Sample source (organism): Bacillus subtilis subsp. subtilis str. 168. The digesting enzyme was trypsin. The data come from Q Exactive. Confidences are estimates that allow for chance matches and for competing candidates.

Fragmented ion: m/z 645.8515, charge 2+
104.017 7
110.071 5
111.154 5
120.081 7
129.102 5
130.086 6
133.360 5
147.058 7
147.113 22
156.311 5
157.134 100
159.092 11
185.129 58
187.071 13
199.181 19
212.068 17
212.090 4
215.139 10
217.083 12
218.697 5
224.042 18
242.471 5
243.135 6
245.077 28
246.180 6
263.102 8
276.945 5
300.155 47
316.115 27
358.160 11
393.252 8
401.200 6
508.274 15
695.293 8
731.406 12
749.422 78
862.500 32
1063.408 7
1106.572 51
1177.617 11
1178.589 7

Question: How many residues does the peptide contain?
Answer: Residues: 12.

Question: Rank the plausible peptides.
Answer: LADELGALDFVK (prob. 0.99)

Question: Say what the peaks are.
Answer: {"y1": 147.113, "y2": 246.180, "y3": 393.252, "y4": 508.274, "y7": 749.422, "y8": 862.500, "y10": 1106.572, "y11": 1177.617, "b2": 185.129, "b3": 300.155, "y1-H2O": 129.102, "y1-NH3": 130.086, "y7-H2O": 731.406, "a2": 157.134, "internal AD": 187.071, "internal EL-CO": 215.139, "internal DE-CO": 217.083, "internal EL": 243.135, "internal DE": 245.077, "internal DF": 263.102, "internal ADE": 316.115, "internal DEL": 358.160, "imm F": 120.081}

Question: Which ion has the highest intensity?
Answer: The ion a2 gives the peak at m/z 157.134; it corresponds to the first 2 residues (LA), charge 1+, minus CO.

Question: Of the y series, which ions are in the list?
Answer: y1, y2, y3, y4, y7, y8, y10 and y11.

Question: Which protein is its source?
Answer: 7-cyano-7-deazaguanine synthase (queC, O31675), residues 169 to 180.